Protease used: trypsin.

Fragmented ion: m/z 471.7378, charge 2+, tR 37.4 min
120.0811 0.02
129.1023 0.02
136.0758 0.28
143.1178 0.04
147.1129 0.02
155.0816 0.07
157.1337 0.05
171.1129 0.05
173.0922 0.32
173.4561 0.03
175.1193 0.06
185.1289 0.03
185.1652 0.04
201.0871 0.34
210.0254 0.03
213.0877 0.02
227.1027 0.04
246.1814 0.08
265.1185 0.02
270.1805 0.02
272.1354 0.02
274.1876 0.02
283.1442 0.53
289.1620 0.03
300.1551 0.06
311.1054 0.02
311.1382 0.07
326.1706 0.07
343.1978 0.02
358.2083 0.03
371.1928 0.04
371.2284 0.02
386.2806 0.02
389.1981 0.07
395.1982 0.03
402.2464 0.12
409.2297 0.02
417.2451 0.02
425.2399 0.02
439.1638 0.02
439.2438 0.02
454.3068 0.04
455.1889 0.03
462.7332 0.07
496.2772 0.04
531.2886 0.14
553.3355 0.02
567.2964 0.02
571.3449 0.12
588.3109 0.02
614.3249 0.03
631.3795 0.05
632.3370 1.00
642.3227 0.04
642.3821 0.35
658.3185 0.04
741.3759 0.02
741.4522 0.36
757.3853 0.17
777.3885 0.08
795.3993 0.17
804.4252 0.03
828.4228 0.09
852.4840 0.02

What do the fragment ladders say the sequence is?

Charge 2+ and m/z 471.7378 put the neutral mass of the precursor at 941.461 Da.

y series, reading in from the C-terminus, initial value water plus a proton (19.018):
y1 175.1193: +156.1015 = R
y2 289.1620: +114.0427 = N
y3 402.2464: +113.0844 = L/I
y4 531.2886: +129.0422 = E
y5 632.3370: +101.0484 = T
y6 795.3993: +163.0623 = Y
How far from the last y ion to MH+? 147.07 = F

The matching sequence is FYTELNR, which has a calculated mass of 941.461 Da. Note that the steps do not separate L from I.

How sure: near certain
Ions assigned: 120.08: Imm-F; 136.08: Imm-Y; 175.12: y1; 265.12: YT internal; 272.14: y2-NH3; 283.14: a2; 289.16: y2; 311.14: b2; 389.20: y6-H2O^2; 402.25: y3; 462.73: prec-H2O^2; 531.29: y4; 614.32: y5-H2O; 632.34: y5; 777.39: y6-H2O; 795.40: y6
Likely also present: AEVAVPEVK, charge 2, m/z 471.27; its peaks: 147.11: y1; 201.09: b2; 246.18: y2; 300.16: b3; 371.19: b4; 571.34: y5; 642.38: y6; 741.45: y7